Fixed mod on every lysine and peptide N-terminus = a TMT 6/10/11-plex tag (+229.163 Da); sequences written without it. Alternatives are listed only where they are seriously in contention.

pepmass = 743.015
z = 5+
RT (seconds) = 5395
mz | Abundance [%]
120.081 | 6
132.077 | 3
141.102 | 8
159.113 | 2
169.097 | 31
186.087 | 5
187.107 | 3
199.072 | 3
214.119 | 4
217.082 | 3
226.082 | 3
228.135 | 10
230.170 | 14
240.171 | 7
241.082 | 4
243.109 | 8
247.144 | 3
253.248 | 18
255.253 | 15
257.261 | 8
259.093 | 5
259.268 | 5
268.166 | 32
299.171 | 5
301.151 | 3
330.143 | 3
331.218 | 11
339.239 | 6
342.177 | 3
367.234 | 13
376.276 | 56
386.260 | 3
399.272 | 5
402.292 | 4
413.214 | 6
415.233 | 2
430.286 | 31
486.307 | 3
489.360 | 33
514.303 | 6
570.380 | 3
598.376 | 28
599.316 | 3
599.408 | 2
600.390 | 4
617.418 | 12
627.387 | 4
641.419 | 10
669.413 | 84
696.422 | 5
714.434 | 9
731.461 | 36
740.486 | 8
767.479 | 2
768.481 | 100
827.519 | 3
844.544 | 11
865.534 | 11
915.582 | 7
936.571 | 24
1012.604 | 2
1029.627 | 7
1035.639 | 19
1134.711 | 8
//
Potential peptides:
1. TVPAAVPAVVFLSGGQSEEEASVNLNAINQIK, 99%
Modifications: only the fixed ones; Matched intensity: 89%; Backbone bonds with an ion: 16 of 31; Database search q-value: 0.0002; Measured neutral mass: 3710.039 Da; Order not fixed by the main ion series: P3-A4, F11-L25
Fragment assignments: Imm-F 120.081; int PA-CO 141.102; int SV-CO 159.113; int PA 169.097; int GQ 186.087; int SV 187.107; int SE-H2O 199.072; int VN 214.119; int SE 217.082; int NL 228.135; cleaved tag 230.170; int EE-H2O 241.082; int NQ 243.109; int VF 247.144; int EE 259.093; int VPA 268.166; int LNA 299.171; int SVN 301.151; int SGGQ 330.143; b1 331.218; int NLN 342.177; int VPAV 367.234; y1 376.276; a2 402.292; int NLNA 413.214; b2 430.286; y2 489.360; int PAVVF 514.303; a4 570.380; b4 598.376; y3-H2O 599.408; y3-NH3 600.390; y3 617.418; int PAVVFL 627.387; a5 641.419; b5 669.413; y4-NH3 714.434; y4 731.461; a6 740.486; b6 768.481; y5-NH3 827.519; y5 844.544; b7 865.534; y6 915.582; b8 936.571; y7-NH3 1012.604; y7 1029.627; b9 1035.639; b10 1134.711

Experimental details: The sample originates from Lathyrus oleraceus subsp. oleraceus. Sample conditions: material: seed protein isolate. The peptides come from proteins digested with trypsin. Spectra were acquired on Q Exactive.